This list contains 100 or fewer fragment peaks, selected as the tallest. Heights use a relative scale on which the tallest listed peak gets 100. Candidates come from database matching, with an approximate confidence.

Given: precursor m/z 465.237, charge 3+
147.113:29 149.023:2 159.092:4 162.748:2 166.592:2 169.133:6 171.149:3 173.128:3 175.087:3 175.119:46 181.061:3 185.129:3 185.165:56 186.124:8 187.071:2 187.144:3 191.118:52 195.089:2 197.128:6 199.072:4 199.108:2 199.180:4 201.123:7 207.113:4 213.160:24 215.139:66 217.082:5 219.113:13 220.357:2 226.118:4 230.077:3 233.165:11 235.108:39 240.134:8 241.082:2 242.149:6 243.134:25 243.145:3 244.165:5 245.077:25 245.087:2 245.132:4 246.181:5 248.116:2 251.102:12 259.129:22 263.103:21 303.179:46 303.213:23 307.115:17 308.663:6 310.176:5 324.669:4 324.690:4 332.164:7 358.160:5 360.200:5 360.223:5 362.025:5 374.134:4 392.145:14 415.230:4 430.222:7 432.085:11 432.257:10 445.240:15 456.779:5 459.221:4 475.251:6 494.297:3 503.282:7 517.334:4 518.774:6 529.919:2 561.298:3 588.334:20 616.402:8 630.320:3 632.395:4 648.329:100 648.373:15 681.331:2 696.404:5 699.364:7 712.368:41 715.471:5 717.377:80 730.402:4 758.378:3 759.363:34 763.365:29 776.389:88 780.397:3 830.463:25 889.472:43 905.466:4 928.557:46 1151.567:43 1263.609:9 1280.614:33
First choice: IEDFLQSEEKR
Match confidence: 99%
Molecular formula: C60H96N16O22 | Theoretical neutral mass: 1392.6885 Da | Explained intensity: 39% | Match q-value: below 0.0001 | From protein: Poly(A)-specific ribonuclease PARN (Parn, Q8VDG3) | Position in protein: 181-191 | Species: Mus musculus | Observed mass: 1392.689 Da
Peak identities:
648.329	y5
776.389	y6
215.139	a2
175.119	y1
889.472	y7
1151.567	y9
759.363	y6-NH3
1280.614	y10
243.134	b2
303.213	y2
445.240	y7++
392.145	int. EDF
432.257	y3
518.774	y8++
358.160	b3
324.669	y5++
415.230	y3-NH3
374.134	int. EDF-H2O
561.298	y4
758.378	y6-H2O
630.320	y5-H2O

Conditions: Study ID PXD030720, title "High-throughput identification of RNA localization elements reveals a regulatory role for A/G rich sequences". Sample organism: Mus musculus. Experimental condition: material: RNA pull-down eluate from differentiated neuronal cell lysate; extract: desthiobiotinylated RNA affinity purification. Digest: trypsin. Run on Q Exactive HF. Note that fragments of known charge are reported as if singly charged.